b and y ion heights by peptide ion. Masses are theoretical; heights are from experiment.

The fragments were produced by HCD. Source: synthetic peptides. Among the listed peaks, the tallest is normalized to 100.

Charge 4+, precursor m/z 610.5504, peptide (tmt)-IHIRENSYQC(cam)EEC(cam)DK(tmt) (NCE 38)
240.660, 3 b2++
326.170, 12 y3++
343.254, 13 b1
360.543, 4 b7+++
376.276, 84 y1
439.774, 4 b5++
457.584, 6 b9+++
480.313, 6 b2
491.303, 82 y2
496.796, 11 b6++
510.928, 3 b10+++
540.312, 54 b7++
621.843, 80 b8++
651.333, 75 y3
685.873, 100 b9++
765.888, 19 b10++
780.376, 32 y4
830.409, 31 b11++
894.930, 11 b12++
909.419, 6 y5
1069.449, 2 y6
1242.679, 3 b8

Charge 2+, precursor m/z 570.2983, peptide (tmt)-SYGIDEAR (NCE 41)
175.119, 73 y1
246.156, 100 y2
317.202, 29 b1
375.199, 73 y3
480.266, 16 b2
490.226, 7 y4
537.287, 58 b3
603.310, 2 y5
650.371, 23 b4
660.331, 13 y6
765.398, 92 b5
823.394, 13 y7
894.441, 27 b6

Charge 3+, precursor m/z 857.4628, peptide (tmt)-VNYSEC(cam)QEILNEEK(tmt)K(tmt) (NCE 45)
329.239, 70 b1
367.270, 5 y2++
376.276, 52 y1
431.792, 4 y3++
443.282, 100 b2
496.313, 3 y4++
553.335, 4 y5++
606.345, 59 b3
609.877, 4 y6++
693.377, 52 b4
733.534, 18 y2
822.419, 75 b5
862.576, 11 y3
982.450, 29 b6
1105.662, 13 y5
1110.509, 25 b7
1218.746, 11 y6
1239.551, 25 b8
1331.830, 4 y7
1352.635, 4 b9

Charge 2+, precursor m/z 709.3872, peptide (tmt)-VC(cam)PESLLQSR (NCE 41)
175.119, 67 y1
262.151, 21 y2
329.239, 100 b1
390.210, 17 y3
489.269, 100 b2
503.294, 20 y4
616.378, 13 y5
703.410, 69 y6
715.365, 46 b4
802.397, 100 b5
832.452, 11 y7
915.481, 71 b6
929.505, 95 y8
1028.565, 26 b7
1089.536, 85 y9
1156.623, 7 b8

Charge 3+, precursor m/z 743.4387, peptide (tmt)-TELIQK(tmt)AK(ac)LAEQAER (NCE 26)
175.119, 100 y1
331.218, 18 b1
460.260, 47 b2
503.257, 59 y4
573.345, 26 b3
586.376, 70 b6++
621.895, 65 b7++
632.300, 17 y5
686.429, 32 b4
703.337, 33 y6
706.948, 100 b8++
763.490, 96 b9++
771.944, 42 y11++
799.008, 33 b10++
814.487, 14 b5
816.421, 34 y7
828.486, 24 y12++
863.529, 81 b11++
885.028, 27 y13++
927.559, 16 b12++
963.077, 21 b13++
986.527, 25 y8
1027.599, 76 b14++
1057.564, 20 y9

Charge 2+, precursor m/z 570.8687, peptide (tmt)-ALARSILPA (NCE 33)
187.108, 100 y2
300.192, 9 y3
301.207, 11 b1
321.218, 10 b4++
364.734, 11 b5++
413.276, 1 y4
414.291, 4 b2
421.276, 16 b6++
477.819, 81 b7++
485.328, 2 b3
526.345, 18 b8++
641.430, 1 b4
727.446, 3 y7
728.462, 1 b5
840.530, 6 y8
841.546, 6 b6
954.630, 16 b7

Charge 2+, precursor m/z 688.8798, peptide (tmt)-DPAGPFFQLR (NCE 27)
175.119, 16 y1
288.203, 2 y2
345.197, 100 b1
416.262, 2 y3
442.250, 2 b2
513.287, 7 b3
516.785, 6 y9++
563.330, 3 y4
570.308, 9 b4
807.451, 5 y6
814.430, 9 b6
864.473, 4 y7
961.498, 5 b7
1032.562, 58 y9
1089.557, 4 b8
1202.641, 4 b9

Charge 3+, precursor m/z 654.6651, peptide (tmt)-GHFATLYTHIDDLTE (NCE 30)
148.060, 47 y1
212.629, 2 b2++
249.108, 37 y2
286.163, 16 b3++
321.682, 16 b4++
372.206, 15 b5++
424.251, 21 b2
428.748, 4 b6++
510.279, 4 b7++
560.803, 5 b8++
571.319, 4 b3
629.333, 22 b9++
642.356, 6 b4
685.875, 19 b10++
743.404, 20 b5
800.901, 100 b12++
856.488, 5 b6
857.444, 23 b13++
907.967, 6 b14++
1019.551, 4 b7
1106.500, 3 y9
1120.599, 5 b8

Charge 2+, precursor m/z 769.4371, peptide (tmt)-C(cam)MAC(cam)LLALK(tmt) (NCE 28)
376.276, 100 y1
390.201, 45 b1
489.360, 52 y2
521.241, 24 b2
560.397, 54 y3
592.278, 42 b3
673.481, 33 y4
752.309, 21 b4
786.565, 21 y5
865.393, 27 b5
946.596, 26 y6
978.477, 46 b6
1017.633, 22 y7
1049.514, 48 b7
1148.673, 22 y8
1162.598, 27 b8

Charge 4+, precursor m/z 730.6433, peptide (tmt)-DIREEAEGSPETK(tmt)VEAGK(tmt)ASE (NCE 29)
148.060, 3 y1
235.092, 1 y2
307.695, 12 b3++
345.197, 100 b1
372.216, 7 b4++
436.737, 30 b5++
472.256, 7 b6++
536.777, 27 b7++
565.288, 7 b8++
568.658, 12 y12+++
608.804, 19 b9++
634.339, 24 b13+++
663.387, 2 y4
667.362, 23 b14+++
683.369, 2 y16+++
688.911, 7 y9++
710.376, 49 b15+++
720.409, 20 y5
721.852, 25 b11++
726.383, 61 y17+++
734.055, 9 b16+++
739.435, 32 y10++
753.062, 2 b17+++
772.375, 3 b12++
791.446, 21 y6
803.956, 3 y11++
821.431, 2 y19+++
852.483, 29 y12++
859.125, 88 y20+++
872.468, 6 b5
895.999, 4 y13++
920.489, 15 y7
924.509, 19 y14++
989.031, 4 y15++
1019.557, 7 y8
1089.071, 5 y17++
1216.601, 3 b9

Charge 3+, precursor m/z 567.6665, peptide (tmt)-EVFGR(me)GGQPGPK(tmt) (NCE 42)
237.168, 20 y2++
265.679, 5 y3++
314.205, 24 y4++
359.213, 53 b1
376.276, 27 y1
416.748, 5 b5++
445.258, 3 b6++
458.281, 39 b2
473.328, 59 y2
473.769, 7 b7++
530.350, 61 y3
537.798, 17 b8++
548.825, 5 y9++
586.325, 3 b9++
605.350, 24 b3
614.835, 9 b10++
622.359, 11 y10++
627.403, 100 y4
662.371, 23 b4
663.362, 11 b11++
671.893, 19 y11++
812.483, 3 y6
869.504, 11 y7
946.531, 4 b7
1074.589, 7 b8
1228.664, 3 b10

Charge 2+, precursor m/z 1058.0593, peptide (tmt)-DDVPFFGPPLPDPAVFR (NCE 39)
175.119, 8 y1
322.187, 2 y2
345.197, 7 b1
460.224, 71 b2
554.811, 1 y10++
559.292, 24 b3
589.346, 100 y5
656.345, 5 b4
801.425, 3 y7
803.414, 8 b5
950.482, 5 b6
1007.504, 6 b7
1011.562, 2 y9
1104.556, 1 b8
1108.615, 4 y10
1165.636, 4 y11
1312.705, 2 y12
1314.693, 1 b10
1526.773, 1 b12
1556.826, 5 y14
1655.894, 1 y15

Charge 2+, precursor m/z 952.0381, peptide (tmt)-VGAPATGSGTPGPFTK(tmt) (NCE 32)
329.239, 28 b1
376.276, 23 y1
386.260, 23 b2
457.297, 77 b3
477.323, 16 y2
554.350, 3 b4
624.392, 2 y3
625.387, 14 b5
721.445, 18 y4
723.893, 10 y13++
726.435, 11 b6
759.412, 1 y14++
778.466, 8 y5
783.456, 6 b7
787.922, 2 y15++
870.488, 8 b8
875.519, 100 y6
927.510, 8 b9
976.567, 6 y7
1028.557, 37 b10
1033.588, 8 y8
1120.620, 6 y9
1177.641, 11 y10
1182.632, 6 b12
1278.689, 8 y11
1279.684, 3 b13
1349.726, 3 y12
1426.753, 3 b14
1446.779, 31 y13
1517.816, 2 y14
1527.800, 3 b15
1574.838, 10 y15